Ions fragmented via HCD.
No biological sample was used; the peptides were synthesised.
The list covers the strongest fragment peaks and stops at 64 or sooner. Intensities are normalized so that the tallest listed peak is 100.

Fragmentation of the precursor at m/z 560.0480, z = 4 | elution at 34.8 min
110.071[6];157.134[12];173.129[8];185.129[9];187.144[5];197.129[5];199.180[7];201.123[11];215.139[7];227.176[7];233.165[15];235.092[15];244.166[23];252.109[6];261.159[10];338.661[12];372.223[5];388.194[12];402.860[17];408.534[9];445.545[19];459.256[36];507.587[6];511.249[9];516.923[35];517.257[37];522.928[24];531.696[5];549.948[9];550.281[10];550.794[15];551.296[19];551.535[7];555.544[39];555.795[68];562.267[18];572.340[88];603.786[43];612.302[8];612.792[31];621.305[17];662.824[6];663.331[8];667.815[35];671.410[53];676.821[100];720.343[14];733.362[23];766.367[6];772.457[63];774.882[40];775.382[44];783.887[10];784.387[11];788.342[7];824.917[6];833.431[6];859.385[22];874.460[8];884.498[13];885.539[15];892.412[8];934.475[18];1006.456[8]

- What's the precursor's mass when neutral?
  Computed: 2236.163 Da. Method: (m/z − 1.00728) × 4.

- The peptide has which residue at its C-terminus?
  Residue: lysine (K).

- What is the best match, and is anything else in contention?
    HNSVTHVFGSGTQLTVLSQPK (99%)

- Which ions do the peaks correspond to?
  110.071 [immonium H]; 173.129 [int VT-CO]; 187.144 [int LT-CO]; 197.129 [int LT-H2O]; 201.123 [int VT]; 215.139 [int LT]; 244.166 [y2]; 252.109 [b2]; 338.661 [b6^2]; 372.223 [y3]; 388.194 [b7^2]; 459.256 [y4]; 522.928 [b15^3]; 555.544 [p-H2O^4]; 555.795 [p-NH3^4]; 562.267 [b11^2]; 572.340 [y5]; 603.786 [b12-H2O^2]; 612.792 [b12^2]; 667.815 [b13-H2O^2]; 671.410 [y6]; 676.821 [b13^2]; 733.362 [b14^2]; 772.457 [y7]; 774.882 [b15-H2O^2]; 775.382 [b7]; 783.887 [b15^2]; 784.387 [b15^2 iso1]; 885.539 [y8]